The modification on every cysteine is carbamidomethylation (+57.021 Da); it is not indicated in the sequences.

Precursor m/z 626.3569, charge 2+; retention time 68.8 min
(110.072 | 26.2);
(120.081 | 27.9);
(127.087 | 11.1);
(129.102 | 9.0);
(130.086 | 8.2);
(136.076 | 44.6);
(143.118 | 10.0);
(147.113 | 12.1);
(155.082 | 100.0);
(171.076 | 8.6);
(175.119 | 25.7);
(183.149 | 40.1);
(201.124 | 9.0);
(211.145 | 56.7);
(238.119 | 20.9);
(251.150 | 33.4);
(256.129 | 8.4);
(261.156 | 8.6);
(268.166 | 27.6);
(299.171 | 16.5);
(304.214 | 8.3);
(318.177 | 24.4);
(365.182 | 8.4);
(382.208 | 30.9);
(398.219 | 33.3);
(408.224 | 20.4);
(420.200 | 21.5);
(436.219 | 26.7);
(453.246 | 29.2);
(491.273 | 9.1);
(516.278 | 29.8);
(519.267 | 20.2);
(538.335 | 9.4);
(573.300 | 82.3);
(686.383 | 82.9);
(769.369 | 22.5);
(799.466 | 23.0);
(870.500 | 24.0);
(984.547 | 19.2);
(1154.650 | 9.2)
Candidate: PGLNAILGPTGGGK (almost certain, 99%)
Modifications: none
Molecular formula: C55H94N16O17
Calculated mass: 1250.6983 Da
Error: +0.8 ppm
Explained intensity: 59%
Bond coverage: 11 of 13
Assigned peaks: 127.09 a2, 129.10 y1-H2O, 130.09 y1-NH3, 147.11 y1, 155.08 b2, 238.12 int GPT-H2O, 256.13 int GPT, 261.16 y3, 268.17 b3, 299.17 int LNA, 318.18 y4, 365.18 b4-NH3, 382.21 b4, 436.22 b5-NH3, 453.25 b5, 516.28 y6, 573.30 y7, 686.38 y8, 799.47 y9, 870.50 y10, 984.55 y11, 1154.65 y13

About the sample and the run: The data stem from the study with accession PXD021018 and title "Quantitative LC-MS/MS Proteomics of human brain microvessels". Source organism: Homo sapiens. The sample: material: brain microvessels; extract: tryptic peptides (FASP). The protease here was trypsin. The spectra come from Q Exactive HF, and fragmentation was by HCD.